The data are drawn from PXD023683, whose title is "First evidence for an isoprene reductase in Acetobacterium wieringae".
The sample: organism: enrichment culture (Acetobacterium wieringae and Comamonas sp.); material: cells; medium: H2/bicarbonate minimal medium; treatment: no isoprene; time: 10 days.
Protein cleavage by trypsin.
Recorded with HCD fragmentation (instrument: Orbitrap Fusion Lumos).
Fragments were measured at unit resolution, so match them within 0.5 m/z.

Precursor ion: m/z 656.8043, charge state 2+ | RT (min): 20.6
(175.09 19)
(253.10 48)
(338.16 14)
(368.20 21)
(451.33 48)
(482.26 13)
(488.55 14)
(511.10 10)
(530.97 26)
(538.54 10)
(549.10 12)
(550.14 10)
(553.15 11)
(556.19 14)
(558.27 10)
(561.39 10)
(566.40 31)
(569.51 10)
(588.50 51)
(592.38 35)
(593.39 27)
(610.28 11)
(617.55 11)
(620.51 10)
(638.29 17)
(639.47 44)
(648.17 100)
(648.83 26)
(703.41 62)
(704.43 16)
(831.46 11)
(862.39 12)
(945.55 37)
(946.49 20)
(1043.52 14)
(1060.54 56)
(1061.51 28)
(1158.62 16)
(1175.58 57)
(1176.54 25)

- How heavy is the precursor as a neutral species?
  Multiplying (m/z − 1.00728) by 2 gives a neutral mass of 1311.594 Da.

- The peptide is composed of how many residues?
  The peptide is 10 residues long.

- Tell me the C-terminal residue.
  Arginine, symbol R.

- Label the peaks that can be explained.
  175.09: y1 +R
338.16: y2 +Y
451.33: y3 +L
566.40: y4 +D
703.41: y5 +H
831.46: y6 +K
945.55: y7 +N
1060.54: y8 +D
530.97: y8(2+)
1175.58: y9 +D
588.50: y9(2+)
253.10: b2 +HD
368.20: b3 +D
482.26: b4 +N
610.28: b5 +K
862.39: b7 +HD
1043.52: y8-NH3
1158.62: y9-NH3
592.38: b5-H2O
648.17: p-H2O(2+)
704.43: y5 isotope
946.49: y7 isotope
1061.51: y8 isotope
1176.54: y9 isotope

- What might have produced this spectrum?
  {"HDDNKHDLYR": "99%"}

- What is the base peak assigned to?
  Peak at m/z 648.17, assigned p-H2O(2+): the whole peptide after loss of water.

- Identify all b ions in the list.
  b2, b3, b4, b5 and b7.

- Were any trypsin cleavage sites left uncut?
  1, namely after K5.